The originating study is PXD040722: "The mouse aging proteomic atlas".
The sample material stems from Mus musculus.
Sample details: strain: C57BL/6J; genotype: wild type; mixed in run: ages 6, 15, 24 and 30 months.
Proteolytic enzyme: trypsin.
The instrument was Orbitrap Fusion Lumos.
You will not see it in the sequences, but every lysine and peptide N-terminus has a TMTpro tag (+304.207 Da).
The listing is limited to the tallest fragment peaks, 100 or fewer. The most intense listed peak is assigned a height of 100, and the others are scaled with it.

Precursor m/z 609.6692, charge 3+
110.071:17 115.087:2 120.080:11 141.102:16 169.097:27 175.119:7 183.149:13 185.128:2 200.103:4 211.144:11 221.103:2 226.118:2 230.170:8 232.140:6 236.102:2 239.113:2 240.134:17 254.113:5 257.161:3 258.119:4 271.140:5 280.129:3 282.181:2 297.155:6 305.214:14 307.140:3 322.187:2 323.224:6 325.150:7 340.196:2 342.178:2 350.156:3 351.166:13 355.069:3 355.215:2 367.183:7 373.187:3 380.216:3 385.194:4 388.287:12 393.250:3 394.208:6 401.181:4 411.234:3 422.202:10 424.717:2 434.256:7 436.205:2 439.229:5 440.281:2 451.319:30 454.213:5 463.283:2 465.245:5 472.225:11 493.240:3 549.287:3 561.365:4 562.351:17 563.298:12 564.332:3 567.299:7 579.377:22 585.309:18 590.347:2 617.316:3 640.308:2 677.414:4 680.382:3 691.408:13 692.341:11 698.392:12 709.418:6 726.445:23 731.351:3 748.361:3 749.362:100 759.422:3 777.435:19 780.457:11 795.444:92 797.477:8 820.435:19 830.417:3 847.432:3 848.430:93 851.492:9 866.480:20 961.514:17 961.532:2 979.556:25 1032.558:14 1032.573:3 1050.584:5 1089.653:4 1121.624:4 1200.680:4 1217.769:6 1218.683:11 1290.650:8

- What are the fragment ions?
  110.071 → imm. H
141.102 → int AP-CO
169.097 → int AP
175.119 → y1+
183.149 → int PL-CO
185.128 → int LA
211.144 → int PL
232.140 → y2+
282.181 → int LAP
305.214 → cleaved tag
367.183 → y3-H2O+
385.194 → y3+
434.256 → b1+
454.213 → y4-H2O+
472.225 → y4+
563.298 → b2+
567.299 → y5-H2O+
585.309 → y5+
680.382 → y6-H2O+
692.341 → b3+
698.392 → y6+
731.351 → b4-H2O+
749.362 → b4+
777.435 → y7-H2O+
795.444 → y7+
820.435 → a5+
830.417 → b5-H2O+
848.430 → b5+
866.480 → y8+
961.514 → b6+
1032.558 → b7+

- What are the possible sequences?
  EEEGVLAPLLSH[Oxidation]GR
How sure: 90%

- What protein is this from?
  AP-1 complex subunit mu-2 (Ap1m2, Q9WVP1), residues 41 to 54.

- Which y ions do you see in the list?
  y1, y2, y3, y4, y5, y6, y7 and y8.